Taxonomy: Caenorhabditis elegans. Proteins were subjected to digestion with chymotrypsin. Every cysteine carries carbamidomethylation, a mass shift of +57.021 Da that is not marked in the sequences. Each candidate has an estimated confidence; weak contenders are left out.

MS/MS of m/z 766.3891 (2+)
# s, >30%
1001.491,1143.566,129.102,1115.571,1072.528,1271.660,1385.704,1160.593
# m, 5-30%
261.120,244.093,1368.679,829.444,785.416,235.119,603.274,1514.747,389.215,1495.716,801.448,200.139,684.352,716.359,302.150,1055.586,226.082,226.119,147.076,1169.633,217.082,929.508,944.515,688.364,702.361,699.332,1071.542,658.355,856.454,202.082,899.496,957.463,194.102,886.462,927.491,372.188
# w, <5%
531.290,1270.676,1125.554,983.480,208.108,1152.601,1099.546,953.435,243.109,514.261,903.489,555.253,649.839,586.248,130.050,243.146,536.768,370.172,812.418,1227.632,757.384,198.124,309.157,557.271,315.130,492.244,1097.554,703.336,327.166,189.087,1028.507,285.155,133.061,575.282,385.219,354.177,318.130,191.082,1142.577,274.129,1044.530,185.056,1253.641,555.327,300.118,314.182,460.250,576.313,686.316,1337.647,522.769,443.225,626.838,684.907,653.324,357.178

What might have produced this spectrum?
TDTERLIGDAAKNQ, probability 99%

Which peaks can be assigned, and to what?
y1-NH3: 130.050
y1: 147.076
a2: 189.087
internal-AK: 200.139
b2: 217.082
y2-H2O: 243.109
internal-KN: 243.146
y2-NH3: 244.093
y2: 261.120
b3-H2O: 300.118
internal-AKN: 314.182
internal-GDAA: 315.130
b3: 318.130
internal-IGDA: 357.178
y3-NH3: 372.188
internal-AAKN: 385.219
y3: 389.215
y4-NH3: 443.225
y4: 460.250
b9-H2O²⁺: 492.244
y5-NH3: 514.261
y5: 531.290
b10²⁺: 536.768
a5: 575.282
b5-NH3: 586.248
b5: 603.274
y12-NH3²⁺: 649.839
y12²⁺: 658.355
b13-H2O²⁺: 684.352
y7-NH3: 686.316
a6: 688.364
b6-NH3: 699.332
y7: 703.336
b6: 716.359
p-H2O²⁺: 757.384
a7: 801.448
b7-NH3: 812.418
b7: 829.444
b8: 886.462
y9: 929.508
b9-H2O: 983.480
b9: 1001.491
a10: 1044.530
b10: 1072.528
a11: 1115.571
b11-H2O: 1125.554
b11: 1143.566
b12-H2O: 1253.641
b12: 1271.660
b13-NH3: 1368.679
b13: 1385.704